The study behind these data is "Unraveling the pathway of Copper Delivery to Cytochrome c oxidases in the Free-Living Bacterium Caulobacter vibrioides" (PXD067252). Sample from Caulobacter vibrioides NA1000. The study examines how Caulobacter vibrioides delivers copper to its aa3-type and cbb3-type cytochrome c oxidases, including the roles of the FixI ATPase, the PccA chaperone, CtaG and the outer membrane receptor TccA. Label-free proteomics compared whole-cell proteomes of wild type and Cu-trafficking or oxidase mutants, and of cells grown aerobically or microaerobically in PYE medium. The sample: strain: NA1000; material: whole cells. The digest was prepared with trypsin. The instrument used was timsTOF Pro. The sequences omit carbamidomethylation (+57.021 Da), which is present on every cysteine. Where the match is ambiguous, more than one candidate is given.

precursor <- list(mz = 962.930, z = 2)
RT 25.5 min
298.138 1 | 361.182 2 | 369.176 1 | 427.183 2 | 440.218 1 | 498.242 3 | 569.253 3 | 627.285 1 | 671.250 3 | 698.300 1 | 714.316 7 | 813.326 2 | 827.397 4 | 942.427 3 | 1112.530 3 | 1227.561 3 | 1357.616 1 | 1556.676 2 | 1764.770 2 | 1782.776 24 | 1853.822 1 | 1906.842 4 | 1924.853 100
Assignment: AAPEAEEDGLDISEHGER
Certainty: 99%
Calculated mass: 1923.8446 Da; Explained intensity: 97%; Cleavages seen: 13 of 17; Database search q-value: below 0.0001; Protein: Ammonium transporter (CCNA_01399, A0A0H3C797); Location: 489-506; Taxon: Caulobacter vibrioides; Measured neutral mass: 1923.845 Da; Stretches of unproven order: P3-E4, G9-L10, G16-R18
Fragment matches: y3 361.182, y4 498.242, y5 627.285, y6 714.316, y7 827.397, y8 942.427, y10 1112.530, y11 1227.561, y14 1556.676, y16 1782.776, y17 1853.822, b4 369.176, b5 440.218, b6 569.253, b7 698.300, b8 813.326, y16-H2O 1764.770, precursor 1924.853, APE internal 298.138, PEAE internal 427.183, PEAEED internal 671.250